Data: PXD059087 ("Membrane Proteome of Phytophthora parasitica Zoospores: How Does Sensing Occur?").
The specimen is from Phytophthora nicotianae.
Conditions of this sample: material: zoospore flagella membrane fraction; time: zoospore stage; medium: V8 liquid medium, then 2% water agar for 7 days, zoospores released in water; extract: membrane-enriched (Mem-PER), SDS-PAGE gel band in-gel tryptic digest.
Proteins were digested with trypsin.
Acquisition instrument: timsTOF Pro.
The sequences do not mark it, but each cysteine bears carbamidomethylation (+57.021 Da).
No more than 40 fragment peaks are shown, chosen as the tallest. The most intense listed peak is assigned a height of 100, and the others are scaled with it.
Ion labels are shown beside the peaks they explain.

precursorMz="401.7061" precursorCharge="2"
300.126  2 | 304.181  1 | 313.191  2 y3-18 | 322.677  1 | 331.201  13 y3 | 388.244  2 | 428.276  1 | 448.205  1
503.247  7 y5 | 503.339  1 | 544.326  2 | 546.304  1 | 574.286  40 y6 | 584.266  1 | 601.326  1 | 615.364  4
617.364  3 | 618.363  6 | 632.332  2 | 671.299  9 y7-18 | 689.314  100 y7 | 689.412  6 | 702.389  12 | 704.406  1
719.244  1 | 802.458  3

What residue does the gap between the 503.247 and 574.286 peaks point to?
Subtraction gives 71.039, which matches the residue mass of alanine (A) (71.037).

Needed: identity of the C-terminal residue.
Lysine, i.e. K.

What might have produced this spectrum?
IDAGDPSK
Reliability: good, 90%
Lower-ranked matches: none found

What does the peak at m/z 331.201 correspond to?
mz=331.201; ion=y3; description=the last 3 residues (PSK), charge 1+